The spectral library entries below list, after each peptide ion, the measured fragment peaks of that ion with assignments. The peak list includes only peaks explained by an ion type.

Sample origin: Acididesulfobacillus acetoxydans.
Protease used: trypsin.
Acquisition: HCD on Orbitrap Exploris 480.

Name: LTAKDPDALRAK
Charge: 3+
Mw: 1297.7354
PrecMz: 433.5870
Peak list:
129.10;1.00 (y1-H2O),130.09;0.10 (y1-NH3),147.11;0.18 (y1),187.15;0.17 (a2),200.14;0.08 (y2-H2O),215.14;0.12 (b2),315.17;0.09 (internal-AKD),385.73;0.28 (y7++),427.91;0.10 (p-NH3+++),443.25;0.09 (y8++)
487.34;0.08 (y4),507.30;0.15 (y9++),529.30;0.08 (b5),542.81;0.20 (y10++),558.38;0.20 (y5),593.34;0.31 (y11++),673.40;0.12 (y6),770.45;0.79 (y7),885.49;0.26 (y8)
Confidence in the match: 99%

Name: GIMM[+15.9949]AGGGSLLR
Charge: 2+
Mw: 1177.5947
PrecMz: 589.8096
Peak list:
104.05;0.22 (Imm-M),143.12;0.23 (a2),171.11;0.12 (b2),175.12;0.19 (y1),191.09;0.05 (internal-M[+15.9949]A-CO),201.12;0.04 (internal-SL),219.08;0.07 (internal-M[+15.9949]A),279.08;0.15 (internal-MM[+15.9949]),288.20;0.17 (y2),302.16;0.14 (b3)
350.12;0.06 (internal-MM[+15.9949]A),401.29;0.04 (y3),407.23;0.09 (y9-CH4SO++),439.23;0.11 (y9++),449.19;0.05 (b4),456.23;0.08 (b5-CH4SO),472.76;0.20 (y10-CH4SO++),504.75;0.13 (y10++),545.34;0.06 (y5),557.81;0.18 (p-CH4SO++)
602.37;0.14 (y6),659.39;0.76 (y7),730.42;1.00 (y8),813.46;0.18 (y9-CH4SO),877.46;0.25 (y9),944.50;0.12 (y10-CH4SO),1008.50;0.11 (y10)
Confidence in the match: 99%